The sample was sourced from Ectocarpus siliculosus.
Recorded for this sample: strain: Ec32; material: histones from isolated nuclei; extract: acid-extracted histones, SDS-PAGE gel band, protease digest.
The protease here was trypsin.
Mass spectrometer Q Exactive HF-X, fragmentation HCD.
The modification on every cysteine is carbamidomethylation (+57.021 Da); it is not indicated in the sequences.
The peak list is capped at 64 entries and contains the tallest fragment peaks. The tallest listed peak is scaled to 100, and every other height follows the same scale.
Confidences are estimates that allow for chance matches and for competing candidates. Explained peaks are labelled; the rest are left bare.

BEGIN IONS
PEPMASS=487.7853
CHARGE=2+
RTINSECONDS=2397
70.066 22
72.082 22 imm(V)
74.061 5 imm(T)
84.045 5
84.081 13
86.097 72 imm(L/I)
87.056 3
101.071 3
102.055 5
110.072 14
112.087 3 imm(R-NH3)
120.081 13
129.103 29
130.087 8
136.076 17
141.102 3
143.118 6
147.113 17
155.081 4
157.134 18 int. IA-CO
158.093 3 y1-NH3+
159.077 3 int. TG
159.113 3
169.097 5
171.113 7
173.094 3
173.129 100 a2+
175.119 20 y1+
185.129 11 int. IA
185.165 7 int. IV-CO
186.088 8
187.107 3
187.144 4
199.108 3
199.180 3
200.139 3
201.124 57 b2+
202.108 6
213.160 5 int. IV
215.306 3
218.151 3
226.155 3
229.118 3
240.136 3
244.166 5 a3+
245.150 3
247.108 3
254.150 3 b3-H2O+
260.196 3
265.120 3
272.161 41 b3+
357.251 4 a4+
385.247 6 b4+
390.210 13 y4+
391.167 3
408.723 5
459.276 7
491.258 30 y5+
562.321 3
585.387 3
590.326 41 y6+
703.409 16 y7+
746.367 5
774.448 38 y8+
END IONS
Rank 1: SIAIVTGASR
Estimated probability: 0.99
Modified residues: none
Elemental formula: C41H75N13O14
Monoisotopic mass: 973.5556 Da
Mass error: +0.4 ppm
Share of listed intensity explained: 67%
Cleavages seen: 6 of 9
Organism: Ectocarpus siliculosus
Stretches of unproven order: S1-I2, G7-S9